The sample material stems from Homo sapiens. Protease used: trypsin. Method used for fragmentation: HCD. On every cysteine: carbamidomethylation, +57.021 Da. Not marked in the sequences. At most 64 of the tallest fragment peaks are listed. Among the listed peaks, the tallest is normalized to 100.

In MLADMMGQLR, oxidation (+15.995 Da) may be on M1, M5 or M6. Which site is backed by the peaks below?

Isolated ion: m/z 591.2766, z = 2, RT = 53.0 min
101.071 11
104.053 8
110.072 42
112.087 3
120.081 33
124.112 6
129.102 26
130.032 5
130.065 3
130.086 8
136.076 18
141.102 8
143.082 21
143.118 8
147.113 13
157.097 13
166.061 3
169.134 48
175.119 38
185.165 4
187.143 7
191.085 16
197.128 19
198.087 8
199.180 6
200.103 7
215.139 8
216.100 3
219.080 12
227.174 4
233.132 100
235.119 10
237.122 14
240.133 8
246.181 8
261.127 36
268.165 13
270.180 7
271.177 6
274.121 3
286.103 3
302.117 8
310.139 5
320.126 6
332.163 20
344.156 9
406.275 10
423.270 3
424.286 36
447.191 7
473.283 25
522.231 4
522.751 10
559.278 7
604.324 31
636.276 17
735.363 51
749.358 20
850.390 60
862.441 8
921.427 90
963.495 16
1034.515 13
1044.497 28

Putting the modification on M1 matches y6 at 735.363, y7 at 850.390 and y8 at 921.427; putting it on M5 does not. The modification must be on M1, not on M6, to fit y6 at 735.363, y7 at 850.390 and y8 at 921.427. It is on M1, making the peptide M[Oxidation]LADMMGQLR.

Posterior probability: 0.99
Assignments: 233.13 [a2], 921.43 [y8], 850.39 [y7], 735.36 [y6], 175.12 [y1], 261.13 [b2], 604.32 [y5], 473.28 [y4], 332.16 [b3], 197.13 [b2-64], 268.17 [b3-64], 1034.52 [y9], 101.07 [imm. Q], 104.05 [imm. M], 447.19 [b4], 559.28 [precursor-64(2+)], 271.18 [y2-17], 112.09 [imm. R-17]